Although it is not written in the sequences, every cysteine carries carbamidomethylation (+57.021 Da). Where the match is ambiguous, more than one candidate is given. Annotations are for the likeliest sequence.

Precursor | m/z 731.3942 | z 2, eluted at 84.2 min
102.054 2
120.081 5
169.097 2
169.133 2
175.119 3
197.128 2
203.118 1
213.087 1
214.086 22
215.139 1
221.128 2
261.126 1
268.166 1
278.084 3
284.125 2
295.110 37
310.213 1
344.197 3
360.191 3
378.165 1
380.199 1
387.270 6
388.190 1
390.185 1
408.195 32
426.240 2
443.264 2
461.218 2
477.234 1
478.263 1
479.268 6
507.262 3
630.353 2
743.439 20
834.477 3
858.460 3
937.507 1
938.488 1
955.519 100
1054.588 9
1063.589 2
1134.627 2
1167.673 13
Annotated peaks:
- y1 +R, 175.119
- y3 +LV, 387.270
- y6 +GAD, 630.353
- y7 +L, 743.439
- y8 +D, 858.460
- y9 +P, 955.519
- y9²⁺, 478.263
- y10 +V, 1054.588
- y11 +L, 1167.673
- b2 +FM[Oxidation], 295.110
- b3 +L, 408.195
- b4 +V, 507.262
- y9-H2O, 937.507
- y9-NH3, 938.488
- b3-CH4SO, 344.197
- b3-H2O, 390.185
- b4-CH4SO, 443.264
- a3, 380.199
- a4, 479.268
- internal VP-CO, 169.133
- internal VP, 197.128
- internal PD, 213.087
- internal M[Oxidation]L, 261.126
- internal LVP, 310.213
- internal M[Oxidation]LV, 360.191
- immonium F, 120.081
Candidate: FM[Oxidation]LVPDLGADLVR
How sure: 0.99
Modifications: oxidation on M2
Chemical formula: C66H108N16O19S
Theoretical neutral mass: 1460.7697 Da
Explained intensity: 84%
Bonds covered: 8 of 12
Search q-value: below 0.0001
Protein match: 6-phosphogluconolactonase (SMACR_07732, A0A8S8ZMK4)
Residues: 176-188
Species: Sordaria macrospora
Residues the ladder does not order: F1-M2, G8-D10, L11-V12

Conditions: Sample source (organism): Sordaria macrospora. Experimental condition: strain: R19027 (wild type); genotype: wild type; genome: PRJNA391581; material: mycelium; time: 7 days; medium: BMM liquid medium; method: trypsin digestion, pH 8. Digestion enzyme: trypsin.